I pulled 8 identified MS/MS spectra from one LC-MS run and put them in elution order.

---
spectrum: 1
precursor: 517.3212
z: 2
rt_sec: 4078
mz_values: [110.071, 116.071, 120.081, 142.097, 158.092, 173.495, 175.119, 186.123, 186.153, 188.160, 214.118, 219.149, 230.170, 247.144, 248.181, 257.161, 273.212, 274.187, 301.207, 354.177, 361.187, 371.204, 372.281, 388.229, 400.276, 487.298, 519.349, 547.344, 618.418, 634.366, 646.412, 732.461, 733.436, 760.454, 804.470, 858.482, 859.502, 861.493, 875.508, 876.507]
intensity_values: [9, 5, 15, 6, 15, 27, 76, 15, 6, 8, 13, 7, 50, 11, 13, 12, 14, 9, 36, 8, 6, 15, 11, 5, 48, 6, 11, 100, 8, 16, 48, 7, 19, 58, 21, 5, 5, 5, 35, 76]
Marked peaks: 547.34 b3 | 175.12 y1 | 760.45 b5 | 230.17 cleaved tag | 400.28 b2 | 646.41 b4 | 301.21 b1 | 733.44 y6 | 634.37 y5 | 120.08 imm F | 186.12 internal VN-CO | 371.20 y3-NH3 | 158.09 y1-NH3 | 273.21 a1 | 214.12 internal VN | 257.16 y2-NH3 | 519.35 a3 | 247.14 internal VF | 372.28 a2 | 274.19 y2 | 618.42 a4 | 219.15 internal VF-CO | 732.46 a5 | 487.30 y4 | 361.19 internal FVN | 388.23 y3
Peptide call: (+229.16)-AVFVNVR - secure

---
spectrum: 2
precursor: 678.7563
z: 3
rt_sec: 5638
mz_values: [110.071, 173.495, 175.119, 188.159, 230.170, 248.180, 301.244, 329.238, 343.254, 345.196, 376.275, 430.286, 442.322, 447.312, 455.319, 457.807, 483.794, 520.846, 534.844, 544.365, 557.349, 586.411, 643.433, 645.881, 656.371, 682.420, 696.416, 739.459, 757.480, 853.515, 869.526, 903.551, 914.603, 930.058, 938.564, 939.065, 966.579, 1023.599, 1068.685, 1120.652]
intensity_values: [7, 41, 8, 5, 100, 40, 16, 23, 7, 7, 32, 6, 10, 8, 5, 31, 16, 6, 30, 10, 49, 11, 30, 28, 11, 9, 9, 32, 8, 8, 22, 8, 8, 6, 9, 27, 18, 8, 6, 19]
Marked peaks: 230.17 cleaved tag | 557.35 b3 | 376.28 y1 | 739.46 y10++ | 457.81 b4++ | 534.84 b6++ | 643.43 y4 | 329.24 b1 | 869.53 y6 | 1120.65 y9 | 966.58 y7 | 483.79 y7++ | 301.24 a1 | 586.41 y3 | 442.32 b2 | 696.42 b9++ | 1023.60 y8 | 853.52 y12++ | 914.60 b4 | 1068.69 b6 | 455.32 internal K(+229.16)P
Peptide call: (+229.16)-VLDK(+229.16)PGPPEGPLK(+229.16) - secure

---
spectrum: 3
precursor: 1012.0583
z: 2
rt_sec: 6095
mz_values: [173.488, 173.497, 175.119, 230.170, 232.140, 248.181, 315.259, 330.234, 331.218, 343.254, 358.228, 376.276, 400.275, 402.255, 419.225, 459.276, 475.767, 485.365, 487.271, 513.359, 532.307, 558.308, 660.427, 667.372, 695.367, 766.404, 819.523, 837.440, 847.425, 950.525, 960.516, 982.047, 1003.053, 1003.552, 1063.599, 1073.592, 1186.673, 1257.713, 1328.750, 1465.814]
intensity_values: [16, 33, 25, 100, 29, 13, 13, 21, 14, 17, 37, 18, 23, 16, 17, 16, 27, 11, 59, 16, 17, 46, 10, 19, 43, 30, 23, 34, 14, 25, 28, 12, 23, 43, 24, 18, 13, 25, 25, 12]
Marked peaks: 230.17 cleaved tag | 487.27 b2 | 558.31 b3 | 1003.55 precursor-NH3++ | 695.37 b4 | 358.23 b1 | 837.44 b6 | 766.40 b5 | 232.14 y2 | 960.52 y9 | 950.53 b7 | 1328.75 y13 | 1257.71 y12 | 175.12 y1 | 1063.60 b8 | 1003.05 precursor-H2O++ | 330.23 a1 | 667.37 a4 | 1073.59 y10 | 532.31 b8++ | 459.28 a2 | 847.43 y8 | 1186.67 y11 | 1465.81 y14
Peptide call: (+229.16)-QEAHAALILSQSLAEGR - secure

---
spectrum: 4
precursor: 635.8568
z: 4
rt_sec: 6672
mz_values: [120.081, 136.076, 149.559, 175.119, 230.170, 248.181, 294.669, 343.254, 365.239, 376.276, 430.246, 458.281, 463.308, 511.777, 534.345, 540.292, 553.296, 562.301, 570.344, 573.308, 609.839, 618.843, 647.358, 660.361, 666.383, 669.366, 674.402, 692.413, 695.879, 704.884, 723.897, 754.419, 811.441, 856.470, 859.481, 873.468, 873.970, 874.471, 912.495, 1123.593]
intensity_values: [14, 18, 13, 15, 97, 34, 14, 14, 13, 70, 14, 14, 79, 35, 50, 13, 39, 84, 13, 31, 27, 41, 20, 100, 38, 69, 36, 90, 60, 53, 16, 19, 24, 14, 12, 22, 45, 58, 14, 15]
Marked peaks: 660.36 b10-H2O++ | 230.17 cleaved tag | 692.41 y5 | 562.30 b8++ | 463.31 y2 | 376.28 y1 | 669.37 b10++ | 695.88 b11-H2O++ | 704.88 b11++ | 534.35 y3 | 618.84 b9++ | 553.30 b8-H2O++ | 674.40 y5-H2O | 511.78 b7++ | 609.84 b9-H2O++ | 811.44 b13++ | 754.42 b12++ | 136.08 imm Y | 1123.59 b8 | 430.25 b6++ | 294.67 b3++ | 859.48 b6
Peptide call: (+229.16)-RSDTGLYTITAVNNLGTASK(+229.16) - secure

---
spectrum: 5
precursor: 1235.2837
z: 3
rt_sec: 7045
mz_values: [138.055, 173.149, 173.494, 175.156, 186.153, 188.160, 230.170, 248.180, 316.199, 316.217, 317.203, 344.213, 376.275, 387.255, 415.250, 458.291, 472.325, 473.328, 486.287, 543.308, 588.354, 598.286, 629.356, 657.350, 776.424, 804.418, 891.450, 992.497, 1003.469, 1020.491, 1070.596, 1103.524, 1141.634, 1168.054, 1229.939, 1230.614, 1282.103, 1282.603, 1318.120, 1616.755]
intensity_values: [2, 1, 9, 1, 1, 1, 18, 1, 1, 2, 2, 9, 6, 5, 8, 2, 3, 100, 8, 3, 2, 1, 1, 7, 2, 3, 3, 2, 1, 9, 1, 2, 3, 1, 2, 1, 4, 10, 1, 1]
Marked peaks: 473.33 y2 | 230.17 cleaved tag | 1282.60 b23++ M+1 | 344.21 b1 | 1020.49 b8 | 486.29 b3 | 415.25 b2 | 657.35 b5 | 376.28 y1 | 387.26 a2 | 1282.10 b23++ | 804.42 b6 | 891.45 b7 | 1141.63 y9 | 543.31 b4 | 776.42 a6 | 992.50 a8 | 316.22 a1 | 458.29 a3 | 1103.52 b20++ | 588.35 y3 | 629.36 a5 | 1003.47 b8-NH3 | 1168.05 b21++ | 1070.60 y8 | 598.29 internal PNASLD
Peptide call: (+229.16)-NAAGNFSEPSESTGAITARDEIDAPNASLDPK(+229.16) - probable

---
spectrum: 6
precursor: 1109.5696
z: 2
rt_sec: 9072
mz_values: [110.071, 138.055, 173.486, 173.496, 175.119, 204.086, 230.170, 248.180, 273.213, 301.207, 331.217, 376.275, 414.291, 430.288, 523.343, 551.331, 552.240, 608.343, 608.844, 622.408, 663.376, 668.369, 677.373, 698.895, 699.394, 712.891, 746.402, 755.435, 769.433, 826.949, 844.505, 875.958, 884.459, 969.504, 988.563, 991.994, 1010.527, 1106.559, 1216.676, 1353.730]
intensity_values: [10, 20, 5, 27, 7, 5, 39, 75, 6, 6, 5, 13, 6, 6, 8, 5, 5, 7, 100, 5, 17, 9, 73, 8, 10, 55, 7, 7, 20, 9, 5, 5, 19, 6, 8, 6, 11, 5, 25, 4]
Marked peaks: 230.17 cleaved tag | 376.28 y1 | 523.34 y2 | 746.40 b5 | 430.29 b2 | 622.41 y3 | 331.22 b1
Peptide call: (+229.16)-TVGC(+57.02)VAGDEESYVVFK(+229.16) - probable
Protein's organism: Sus scrofa

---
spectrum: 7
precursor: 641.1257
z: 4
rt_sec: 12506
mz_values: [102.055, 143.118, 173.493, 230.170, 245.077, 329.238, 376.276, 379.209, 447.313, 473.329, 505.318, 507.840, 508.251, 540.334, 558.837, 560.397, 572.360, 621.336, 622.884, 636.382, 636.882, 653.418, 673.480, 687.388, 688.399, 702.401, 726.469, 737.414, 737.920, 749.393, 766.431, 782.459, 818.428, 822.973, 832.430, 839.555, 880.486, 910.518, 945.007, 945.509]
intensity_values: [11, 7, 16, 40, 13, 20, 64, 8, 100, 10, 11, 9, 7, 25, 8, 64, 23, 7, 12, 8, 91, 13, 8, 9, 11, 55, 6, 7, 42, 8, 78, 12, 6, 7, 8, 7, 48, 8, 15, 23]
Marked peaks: 447.31 y2 | 636.88 b7++ | 766.43 b10++ | 560.40 y3 | 376.28 y1 | 702.40 b8++ | 880.49 b12++ | 737.92 b9++ | 230.17 cleaved tag | 945.51 b13++ M+1 | 572.36 b6++ | 329.24 b1 | 945.01 b13++ | 245.08 internal DE | 102.06 imm E | 507.84 b5++ | 673.48 y4 | 822.97 b11++
Peptide call: (+229.16)-VK(+229.16)NLTEEMAGLDEIIAK(+229.16) - secure

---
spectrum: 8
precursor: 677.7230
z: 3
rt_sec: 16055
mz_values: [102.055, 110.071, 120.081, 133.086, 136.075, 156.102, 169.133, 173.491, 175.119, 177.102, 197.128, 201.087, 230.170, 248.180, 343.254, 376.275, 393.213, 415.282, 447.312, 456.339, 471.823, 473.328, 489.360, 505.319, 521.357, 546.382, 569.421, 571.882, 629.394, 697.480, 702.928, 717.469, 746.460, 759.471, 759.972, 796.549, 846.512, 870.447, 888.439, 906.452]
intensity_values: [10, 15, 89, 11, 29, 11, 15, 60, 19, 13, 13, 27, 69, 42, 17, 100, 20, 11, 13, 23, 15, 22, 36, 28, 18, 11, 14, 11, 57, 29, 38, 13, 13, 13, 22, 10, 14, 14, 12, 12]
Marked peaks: 230.17 cleaved tag | 697.48 b4 | 456.34 b2 | 175.12 y1 | 343.25 b1 | 569.42 b3 | 888.44 y8-H2O | 906.45 y8 | 102.06 imm E | 796.55 b5
Peptide call: (+229.16)-LLLQVESLTTELSAER - probable

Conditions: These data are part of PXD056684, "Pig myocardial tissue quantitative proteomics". Biological source: Sus scrofa domesticus. The sample: strain: Large White; material: myocardial tissue. The proteins had been digested by trypsin. Spectra were recorded on Orbitrap Fusion using HCD fragmentation.